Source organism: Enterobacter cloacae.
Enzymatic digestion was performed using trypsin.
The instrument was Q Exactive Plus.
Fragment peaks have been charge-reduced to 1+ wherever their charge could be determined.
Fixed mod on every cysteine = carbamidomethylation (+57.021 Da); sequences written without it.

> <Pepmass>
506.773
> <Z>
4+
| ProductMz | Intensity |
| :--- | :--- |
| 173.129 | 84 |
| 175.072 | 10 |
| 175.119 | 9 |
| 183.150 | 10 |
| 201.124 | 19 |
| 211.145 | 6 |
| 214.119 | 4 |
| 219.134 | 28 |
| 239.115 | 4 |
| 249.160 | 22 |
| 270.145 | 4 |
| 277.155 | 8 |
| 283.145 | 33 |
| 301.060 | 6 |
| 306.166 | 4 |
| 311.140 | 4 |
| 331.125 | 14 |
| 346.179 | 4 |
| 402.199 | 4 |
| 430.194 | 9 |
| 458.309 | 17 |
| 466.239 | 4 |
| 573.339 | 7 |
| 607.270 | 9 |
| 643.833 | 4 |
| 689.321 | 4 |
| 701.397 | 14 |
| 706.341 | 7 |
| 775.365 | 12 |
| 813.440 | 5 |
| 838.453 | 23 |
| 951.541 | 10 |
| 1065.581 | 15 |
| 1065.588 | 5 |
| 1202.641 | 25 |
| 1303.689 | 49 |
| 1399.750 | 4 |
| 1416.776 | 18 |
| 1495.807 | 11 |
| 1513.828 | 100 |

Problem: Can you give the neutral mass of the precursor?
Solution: 2023.063 Da, from (m/z − 1.00728) × 4.

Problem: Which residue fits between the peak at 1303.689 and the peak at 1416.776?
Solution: Delta = 113.087; match: leucine or isoleucine (L/I) (residue mass 113.084).

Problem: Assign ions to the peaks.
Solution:
1513.828  y13
173.129  a2
1303.689  y11
283.145  int. FY-CO
1202.641  y10
838.453  y7
201.124  b2
1416.776  y12
458.309  y4
1065.581  y9
701.397  y6
1495.807  y13-H2O
183.150  int. PL-CO
951.541  y8
175.119  y1
573.339  y5
211.145  int. PL
239.115  int. TH
466.239  int. LTHN
1399.750  y12-NH3
311.140  int. FY
643.833  y11-NH3 2+

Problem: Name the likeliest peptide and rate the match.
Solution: {"TVFYPLTHNLHQDGILR": "confident"}

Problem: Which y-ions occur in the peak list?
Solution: y1, y4, y5, y6, y7, y8, y9, y10, y11, y12 and y13.

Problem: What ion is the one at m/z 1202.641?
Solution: m/z 1202.641 is y10: the last 10 residues (HNLHQDGILR), charge 1+.